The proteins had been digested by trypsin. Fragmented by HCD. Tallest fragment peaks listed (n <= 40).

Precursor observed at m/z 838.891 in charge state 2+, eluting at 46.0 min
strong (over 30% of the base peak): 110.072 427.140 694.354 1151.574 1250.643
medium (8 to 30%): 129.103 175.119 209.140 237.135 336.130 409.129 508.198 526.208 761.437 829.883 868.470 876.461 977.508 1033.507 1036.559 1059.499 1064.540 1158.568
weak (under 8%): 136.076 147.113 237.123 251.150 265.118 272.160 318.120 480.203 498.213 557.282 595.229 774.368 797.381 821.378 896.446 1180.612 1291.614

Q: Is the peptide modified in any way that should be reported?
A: Yes, the peptide carries carbamidomethylation on C2.

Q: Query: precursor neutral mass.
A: 1675.767 Da, from (m/z − 1.00728) × 2.

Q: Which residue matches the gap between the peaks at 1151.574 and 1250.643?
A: Here the gap is 99.069, a match for valine (V) with its residue mass of 99.068.

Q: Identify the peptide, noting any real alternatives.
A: {"EC[Carbamidomethyl]HVSSTDMLQTIR": 0.99}

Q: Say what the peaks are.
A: 110.07 [H immonium], 175.12 [y1+], 209.14 [int. HV-CO], 237.14 [int. HV], 409.13 [b3-H2O+], 427.14 [b3+], 498.21 [a4+], 508.20 [b4-H2O+], 526.21 [b4+], 595.23 [b5-H2O+], 694.35 [y12++], 761.44 [y6+], 774.37 [y13++], 829.88 [parent-H2O++], 876.46 [y7+], 977.51 [y8+], 1064.54 [y9+], 1151.57 [y10+], 1250.64 [y11+]

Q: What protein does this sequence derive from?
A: Ras and Rab interactor 2 (RIN2, Q8WYP3), residues 545 to 558.

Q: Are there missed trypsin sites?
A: Zero.

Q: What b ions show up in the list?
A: b3 and b4.